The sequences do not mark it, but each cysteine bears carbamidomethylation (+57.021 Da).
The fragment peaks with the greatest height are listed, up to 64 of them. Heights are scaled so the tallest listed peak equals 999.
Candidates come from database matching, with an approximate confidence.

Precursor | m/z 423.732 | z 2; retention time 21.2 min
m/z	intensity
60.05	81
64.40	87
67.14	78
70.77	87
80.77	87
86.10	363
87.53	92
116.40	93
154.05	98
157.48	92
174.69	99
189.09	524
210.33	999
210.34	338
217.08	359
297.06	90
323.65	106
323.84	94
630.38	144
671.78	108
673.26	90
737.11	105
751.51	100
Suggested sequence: SEILEQK
Confidence: 60%
Observed mass: 845.449 Da
Peak annotations: 60.05 (a1); 86.10 (L/I immonium); 189.09 (a2); 217.08 (b2); 630.38 (y5)

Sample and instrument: Origin (species): Synechocystis sp. PCC 6803 substr. GT-I. Recorded for this sample: strain: PCC 6803 substrain GT-I; material: cells; medium: BG-11; setting: turbidostat photobioreactor, artificial day-night light regime, 7% CO2. Digestion was done with trypsin. Fragmentation was carried out by HCD, with Q Exactive HF as the instrument.